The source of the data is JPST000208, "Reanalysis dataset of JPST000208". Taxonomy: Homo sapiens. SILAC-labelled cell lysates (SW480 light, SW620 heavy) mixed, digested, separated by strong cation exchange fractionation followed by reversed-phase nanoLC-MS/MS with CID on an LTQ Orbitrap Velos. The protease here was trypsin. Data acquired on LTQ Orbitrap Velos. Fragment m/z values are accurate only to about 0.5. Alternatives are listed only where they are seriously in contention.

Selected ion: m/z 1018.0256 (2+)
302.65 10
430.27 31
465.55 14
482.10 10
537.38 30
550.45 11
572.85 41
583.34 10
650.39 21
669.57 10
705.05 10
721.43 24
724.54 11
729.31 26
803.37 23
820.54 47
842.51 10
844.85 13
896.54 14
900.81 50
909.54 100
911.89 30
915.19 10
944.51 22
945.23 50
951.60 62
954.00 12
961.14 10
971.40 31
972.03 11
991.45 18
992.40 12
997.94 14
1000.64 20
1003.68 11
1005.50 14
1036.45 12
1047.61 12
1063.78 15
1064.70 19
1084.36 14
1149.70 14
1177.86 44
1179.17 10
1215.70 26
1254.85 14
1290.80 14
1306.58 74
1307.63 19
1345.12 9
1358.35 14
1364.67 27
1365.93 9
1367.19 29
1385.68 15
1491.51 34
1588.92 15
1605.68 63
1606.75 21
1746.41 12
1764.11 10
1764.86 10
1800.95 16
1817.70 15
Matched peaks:
430.27 → y4
537.38 → b4
650.39 → b5
721.43 → b6
729.31 → y8
803.37 → b7-NH3
820.54 → b7
909.54 → b17++
945.23 → b18++
951.60 → b8
961.14 → y18++
971.40 → y10
1047.61 → b9-NH3
1064.70 → b9
1149.70 → a10
1177.86 → b10
1215.70 → y12
1306.58 → b11
1307.63 → b11 iso1
1385.68 → y14
1588.92 → b15-NH3
1605.68 → b15
1606.75 → b15 iso1
1764.86 → y17
1800.95 → b17-NH3
1817.70 → b17
Call: NRHEIAVMLLEGGANPDAK
Posterior probability: 0.99
Modifications: none; Calculated monoisotopic mass: 2034.0317 Da; Error: +2.5 ppm; Intensity explained: 57%; Protein match: 26S proteasome non-ATPase regulatory subunit 10 (PSMD10, O75832); Organism: Homo sapiens; Residues whose order the peaks leave open: H3-E4, G12-N15, P16-D17